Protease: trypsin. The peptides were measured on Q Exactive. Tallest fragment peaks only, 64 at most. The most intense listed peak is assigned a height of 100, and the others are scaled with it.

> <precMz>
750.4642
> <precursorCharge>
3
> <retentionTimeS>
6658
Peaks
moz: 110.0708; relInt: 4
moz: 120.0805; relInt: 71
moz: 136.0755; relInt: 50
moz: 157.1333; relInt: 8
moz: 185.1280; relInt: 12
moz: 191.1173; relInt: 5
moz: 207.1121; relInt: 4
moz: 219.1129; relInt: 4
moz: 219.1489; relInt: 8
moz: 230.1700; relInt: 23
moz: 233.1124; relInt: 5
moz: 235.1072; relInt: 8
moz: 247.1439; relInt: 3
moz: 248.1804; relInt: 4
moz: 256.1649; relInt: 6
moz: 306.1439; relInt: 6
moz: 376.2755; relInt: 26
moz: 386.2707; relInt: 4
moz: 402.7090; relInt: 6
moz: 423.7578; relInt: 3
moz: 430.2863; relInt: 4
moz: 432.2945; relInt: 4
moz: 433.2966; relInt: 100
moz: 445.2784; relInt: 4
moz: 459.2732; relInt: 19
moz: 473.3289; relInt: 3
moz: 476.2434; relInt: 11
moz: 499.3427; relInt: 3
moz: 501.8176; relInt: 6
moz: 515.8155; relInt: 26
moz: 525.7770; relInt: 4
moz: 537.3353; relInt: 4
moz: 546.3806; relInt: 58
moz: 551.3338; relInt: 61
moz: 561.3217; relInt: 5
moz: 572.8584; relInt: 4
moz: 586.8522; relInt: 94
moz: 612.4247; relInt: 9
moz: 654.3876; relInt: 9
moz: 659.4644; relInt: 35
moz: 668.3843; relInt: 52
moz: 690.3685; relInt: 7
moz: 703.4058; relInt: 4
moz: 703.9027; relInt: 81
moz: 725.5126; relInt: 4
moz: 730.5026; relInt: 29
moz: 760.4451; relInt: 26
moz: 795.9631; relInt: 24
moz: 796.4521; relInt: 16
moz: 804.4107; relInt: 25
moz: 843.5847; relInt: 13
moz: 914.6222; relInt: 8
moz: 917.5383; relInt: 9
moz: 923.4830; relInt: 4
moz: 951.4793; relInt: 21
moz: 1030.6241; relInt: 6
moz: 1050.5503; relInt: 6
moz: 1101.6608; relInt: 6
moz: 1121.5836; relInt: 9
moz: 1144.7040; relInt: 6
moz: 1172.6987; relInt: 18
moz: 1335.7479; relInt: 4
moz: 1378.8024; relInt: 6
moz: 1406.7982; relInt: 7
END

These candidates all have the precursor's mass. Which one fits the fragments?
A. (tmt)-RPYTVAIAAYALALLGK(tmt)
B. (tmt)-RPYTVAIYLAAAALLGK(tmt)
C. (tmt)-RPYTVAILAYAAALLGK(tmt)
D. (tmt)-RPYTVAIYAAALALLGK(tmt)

(tmt)-RPYTVAIAAYALALLGK(tmt), option A. The b and y ion matches total 22 for A, 13 for B, 13 for C and 19 for D.

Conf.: 99%
Peak identities: 136.0755 [imm. Y], 157.1333 [AI-CO internal], 185.1280 [AI internal], 207.1121 [AY-CO internal], 230.1700 [tag ion], 235.1072 [AY internal], 256.1649 [AIA internal], 306.1439 [AAY internal], 376.2755 [y1+], 386.2707 [b1+], 423.7578 [b5++], 433.2966 [y2+], 459.2732 [b6++], 515.8155 [b7++], 546.3806 [y3+], 551.3338 [b8++], 586.8522 [b9++], 659.4644 [y4+], 668.3843 [b10++], 703.9027 [b11++], 730.5026 [y5+], 760.4451 [b12++], 795.9631 [b13++], 843.5847 [y6+], 914.6222 [y7+], 917.5383 [b6+], 1030.6241 [b7+], 1101.6608 [b8+], 1144.7040 [a9+], 1172.6987 [b9+], 1378.8024 [a11+], 1406.7982 [b11+]